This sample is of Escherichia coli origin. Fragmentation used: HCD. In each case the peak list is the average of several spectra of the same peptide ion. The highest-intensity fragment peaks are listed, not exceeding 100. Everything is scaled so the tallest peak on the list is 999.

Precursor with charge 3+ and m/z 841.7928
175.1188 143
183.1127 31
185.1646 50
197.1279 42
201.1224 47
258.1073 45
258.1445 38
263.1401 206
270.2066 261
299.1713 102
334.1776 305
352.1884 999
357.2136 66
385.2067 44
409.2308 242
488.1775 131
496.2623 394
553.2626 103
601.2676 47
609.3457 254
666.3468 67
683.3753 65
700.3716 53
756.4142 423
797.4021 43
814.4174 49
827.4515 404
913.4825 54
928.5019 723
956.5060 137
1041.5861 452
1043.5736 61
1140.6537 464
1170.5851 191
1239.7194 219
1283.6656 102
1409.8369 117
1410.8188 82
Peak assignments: y1 +R (175.12); y3 +PH (409.23); y4 +S (496.26); y5 +I (609.35); y6 +F (756.41); y7 +A (827.45); y8 +T (928.50); y9 +L (1041.59); y10 +V (1140.65); y11 +V (1239.72); y13 +GL (1409.84); b4 (385.21); b6-H2O (553.26); b7-H2O (666.35); a3 (258.14); a4 (357.21); internal IS-H2O (183.11); internal IS (201.12); internal EAG (258.11); y13 13C (1410.82)
Ranking:
- VGEVAN(deam)LMVEAGLVVLTAFISPHR [99%]
Formula: C114H187N29O33S
Theoretical neutral mass: 2522.3567 Da
Share of listed intensity explained: 60%
Organism: Escherichia coli